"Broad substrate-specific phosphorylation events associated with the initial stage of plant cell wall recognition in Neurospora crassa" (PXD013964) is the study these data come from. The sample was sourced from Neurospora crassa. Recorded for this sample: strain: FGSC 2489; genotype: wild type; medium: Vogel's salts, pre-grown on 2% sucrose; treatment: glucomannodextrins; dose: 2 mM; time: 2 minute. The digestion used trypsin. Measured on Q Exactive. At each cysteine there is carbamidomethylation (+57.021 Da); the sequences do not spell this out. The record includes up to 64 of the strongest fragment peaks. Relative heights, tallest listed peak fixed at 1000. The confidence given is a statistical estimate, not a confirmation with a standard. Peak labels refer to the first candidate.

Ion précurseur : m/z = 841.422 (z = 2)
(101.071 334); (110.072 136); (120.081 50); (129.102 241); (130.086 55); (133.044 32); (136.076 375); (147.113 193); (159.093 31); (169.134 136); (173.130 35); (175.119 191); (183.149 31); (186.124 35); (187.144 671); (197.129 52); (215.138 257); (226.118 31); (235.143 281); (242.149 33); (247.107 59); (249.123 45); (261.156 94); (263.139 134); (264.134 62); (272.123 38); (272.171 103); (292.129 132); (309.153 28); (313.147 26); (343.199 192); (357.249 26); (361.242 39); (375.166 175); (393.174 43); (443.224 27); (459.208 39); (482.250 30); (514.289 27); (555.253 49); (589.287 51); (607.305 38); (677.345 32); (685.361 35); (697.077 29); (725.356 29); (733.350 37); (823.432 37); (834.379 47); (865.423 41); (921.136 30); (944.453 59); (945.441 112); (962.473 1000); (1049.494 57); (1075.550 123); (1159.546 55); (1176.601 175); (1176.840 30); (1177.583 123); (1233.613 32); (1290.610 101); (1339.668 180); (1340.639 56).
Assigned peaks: 147.11 is y1 | 261.16 is y2 | 865.42 is y7 | 962.47 is y8 | 1075.55 is y9 | 1176.60 is y10 | 1339.67 is y11 | 215.14 is b2 | 343.20 is b3 | 607.31 is b5 | 129.10 is y1-H2O | 130.09 is y1-NH3 | 944.45 is y8-H2O | 945.44 is y8-NH3 | 725.36 is y12-H2O++ | 197.13 is b2-H2O | 589.29 is b5-H2O | 187.14 is a2 | 242.15 is IQ internal | 264.13 is QY-CO internal | 292.13 is QY internal | 375.17 is QYT-H2O internal | 393.17 is QYT internal | 555.25 is PGRED internal | 101.07 is imm(Q) | 120.08 is imm(F) | 136.08 is imm(Y)
Likeliest peptide: TIQYTIPGREDFNK
Chance of being right: 90%
Modifications: none; Intensity explained: 68%; Bond coverage: 8 of 13; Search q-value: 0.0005; Protein match: Calmodulin (NCU09871, Q7S5W4); Taxon: Neurospora crassa; Order taken from the database: T1-I2, G8-F12